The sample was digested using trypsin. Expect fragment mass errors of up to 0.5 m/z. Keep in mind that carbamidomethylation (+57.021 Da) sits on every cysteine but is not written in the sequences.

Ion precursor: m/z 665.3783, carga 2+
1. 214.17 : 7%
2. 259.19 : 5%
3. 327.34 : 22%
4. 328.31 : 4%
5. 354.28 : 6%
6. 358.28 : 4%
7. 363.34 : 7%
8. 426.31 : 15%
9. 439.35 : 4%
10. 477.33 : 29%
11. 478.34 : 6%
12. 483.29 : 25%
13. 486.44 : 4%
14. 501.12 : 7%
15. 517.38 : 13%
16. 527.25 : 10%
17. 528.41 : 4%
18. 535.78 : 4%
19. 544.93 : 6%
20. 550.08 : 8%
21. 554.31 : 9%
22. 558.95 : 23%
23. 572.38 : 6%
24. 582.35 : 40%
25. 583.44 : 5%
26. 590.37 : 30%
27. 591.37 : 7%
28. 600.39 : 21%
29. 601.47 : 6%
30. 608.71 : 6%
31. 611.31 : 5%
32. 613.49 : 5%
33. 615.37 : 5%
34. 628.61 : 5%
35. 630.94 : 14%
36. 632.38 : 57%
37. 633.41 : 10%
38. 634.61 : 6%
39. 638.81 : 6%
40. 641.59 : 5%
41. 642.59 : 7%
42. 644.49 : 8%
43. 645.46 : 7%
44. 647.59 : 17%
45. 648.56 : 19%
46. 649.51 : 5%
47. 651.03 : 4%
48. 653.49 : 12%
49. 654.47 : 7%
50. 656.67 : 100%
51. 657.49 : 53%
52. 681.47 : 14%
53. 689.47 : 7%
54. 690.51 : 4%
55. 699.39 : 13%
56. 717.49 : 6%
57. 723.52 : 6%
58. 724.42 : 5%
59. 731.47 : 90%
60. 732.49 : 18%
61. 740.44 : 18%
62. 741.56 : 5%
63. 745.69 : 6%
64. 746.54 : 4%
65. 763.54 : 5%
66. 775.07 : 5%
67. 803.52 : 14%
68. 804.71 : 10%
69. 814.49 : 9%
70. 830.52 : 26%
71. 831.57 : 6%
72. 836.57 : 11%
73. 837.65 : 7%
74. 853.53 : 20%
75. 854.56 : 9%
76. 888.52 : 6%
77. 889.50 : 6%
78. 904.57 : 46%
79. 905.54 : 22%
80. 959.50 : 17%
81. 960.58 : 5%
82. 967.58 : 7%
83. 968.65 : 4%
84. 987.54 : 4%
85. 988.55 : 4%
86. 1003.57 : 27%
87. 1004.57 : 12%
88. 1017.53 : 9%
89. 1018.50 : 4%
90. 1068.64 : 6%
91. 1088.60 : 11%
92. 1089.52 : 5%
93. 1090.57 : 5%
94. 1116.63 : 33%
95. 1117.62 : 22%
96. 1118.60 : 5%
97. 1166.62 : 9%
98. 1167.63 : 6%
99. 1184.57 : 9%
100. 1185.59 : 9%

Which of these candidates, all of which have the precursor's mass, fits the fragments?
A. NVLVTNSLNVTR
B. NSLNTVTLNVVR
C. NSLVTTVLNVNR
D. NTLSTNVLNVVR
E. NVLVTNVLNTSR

E fits best. Count the b and y ions that match: 12 for A, 2 for B, 2 for C, 6 for D and 19 for E.

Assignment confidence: 99%
Matched peaks: b2 at 214.17; b3 at 327.34; y3 at 363.34; b4 at 426.31; y4 at 477.33; y4 iso1 at 478.34; b5 at 527.25; b5 iso1 at 528.41; y10++ at 558.95; y5-H2O at 572.38; y5 at 590.37; y5 iso1 at 591.37; parent-H2O++ at 656.67; y6 at 689.47; b7-NH3 at 723.52; b7 at 740.44; b7 iso1 at 741.56; y7 at 803.52; b8-NH3 at 836.57; b8-NH3 iso1 at 837.65; b8 at 853.53; b8 iso1 at 854.56; y8 at 904.57; y8 iso1 at 905.54; b9 at 967.58; b9 iso1 at 968.65; y9 at 1003.57; y9 iso1 at 1004.57; b10 at 1068.64; y10 at 1116.63; y10 iso1 at 1117.62